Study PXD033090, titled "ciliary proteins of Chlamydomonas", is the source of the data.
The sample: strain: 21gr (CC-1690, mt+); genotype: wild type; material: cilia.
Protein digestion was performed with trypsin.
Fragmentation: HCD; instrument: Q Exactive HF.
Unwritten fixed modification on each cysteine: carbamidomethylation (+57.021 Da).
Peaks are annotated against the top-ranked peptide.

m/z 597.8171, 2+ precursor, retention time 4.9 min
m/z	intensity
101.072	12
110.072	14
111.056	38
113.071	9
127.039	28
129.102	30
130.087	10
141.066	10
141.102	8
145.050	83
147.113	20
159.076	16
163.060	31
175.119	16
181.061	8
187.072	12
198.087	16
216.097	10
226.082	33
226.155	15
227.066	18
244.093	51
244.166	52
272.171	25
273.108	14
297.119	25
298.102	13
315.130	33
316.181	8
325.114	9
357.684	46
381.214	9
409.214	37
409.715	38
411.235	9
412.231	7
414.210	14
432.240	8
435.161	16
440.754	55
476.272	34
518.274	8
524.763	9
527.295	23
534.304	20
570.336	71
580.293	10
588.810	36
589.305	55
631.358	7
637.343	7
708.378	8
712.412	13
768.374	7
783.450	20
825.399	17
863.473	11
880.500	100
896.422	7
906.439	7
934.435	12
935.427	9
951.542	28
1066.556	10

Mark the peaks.
m/z 101.072: a1
m/z 129.102: y1-18
m/z 130.087: y1-17
m/z 141.066: int(AS-18)
m/z 147.113: y1
m/z 159.076: int(AS)
m/z 187.072: int(DA)
m/z 216.097: a2
m/z 226.082: b2-18
m/z 226.155: y2-18
m/z 227.066: b2-17
m/z 244.093: b2
m/z 244.166: y2
m/z 297.119: b3-18
m/z 298.102: b3-17
m/z 315.130: b3
m/z 412.231: int(PASR)
m/z 432.240: y8-17(2+)
m/z 440.754: y8(2+)
m/z 476.272: y9(2+)
m/z 524.763: b10(2+)
m/z 588.810: precursor-18(2+)
m/z 589.305: precursor-17(2+)
m/z 637.343: int(PASRPQ)
m/z 712.412: y6
m/z 783.450: y7
m/z 863.473: y8-17
m/z 880.500: y8
m/z 934.435: b9-17
m/z 951.542: y9
m/z 1066.556: y10

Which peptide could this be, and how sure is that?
{"QDAPASRPQPK": "very strong, 99%"}